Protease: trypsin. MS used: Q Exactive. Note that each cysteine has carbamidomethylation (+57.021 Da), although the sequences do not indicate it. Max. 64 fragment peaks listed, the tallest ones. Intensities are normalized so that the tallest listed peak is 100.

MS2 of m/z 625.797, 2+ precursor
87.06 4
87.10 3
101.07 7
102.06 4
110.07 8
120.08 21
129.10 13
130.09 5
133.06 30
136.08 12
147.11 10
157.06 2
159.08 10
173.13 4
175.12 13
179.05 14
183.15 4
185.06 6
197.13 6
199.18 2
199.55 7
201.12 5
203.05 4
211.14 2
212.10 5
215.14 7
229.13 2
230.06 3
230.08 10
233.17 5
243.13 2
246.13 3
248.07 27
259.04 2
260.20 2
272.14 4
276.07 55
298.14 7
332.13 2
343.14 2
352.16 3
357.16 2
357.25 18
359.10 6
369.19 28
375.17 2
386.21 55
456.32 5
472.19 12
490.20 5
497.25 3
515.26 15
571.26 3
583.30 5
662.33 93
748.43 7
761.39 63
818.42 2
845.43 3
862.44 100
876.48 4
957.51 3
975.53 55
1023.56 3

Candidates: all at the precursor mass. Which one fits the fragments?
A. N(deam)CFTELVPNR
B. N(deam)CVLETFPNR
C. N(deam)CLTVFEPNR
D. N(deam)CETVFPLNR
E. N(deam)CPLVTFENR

C; N(deam)CLTVFEPNR.

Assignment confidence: very high, 99%
Matched peaks: y_7 = 862.44 | y_5 = 662.33 | y_6 = 761.39 | y_3 = 386.21 | y_8 = 975.53 | b_2 = 276.07 | y_3-NH3 = 369.19 | a_2 = 248.07 | imm. F = 120.08 | y_4 = 515.26 | y_1 = 175.12 | b_4-H2O = 472.19 | int. LT = 215.14 | int. LT-H2O = 197.13 | int. TV = 201.12 | int. PN = 212.10 | b_4 = 490.20 | y_2-NH3 = 272.14 | imm. N = 87.06 | imm. E = 102.06 | int. TV-CO = 173.13 | y_4-H2O = 497.25 | y_8-H2O = 957.51 | b_5-H2O = 571.26 | int. CLT = 375.17 | b_2-NH3 = 259.04 | int. CLT-H2O = 357.16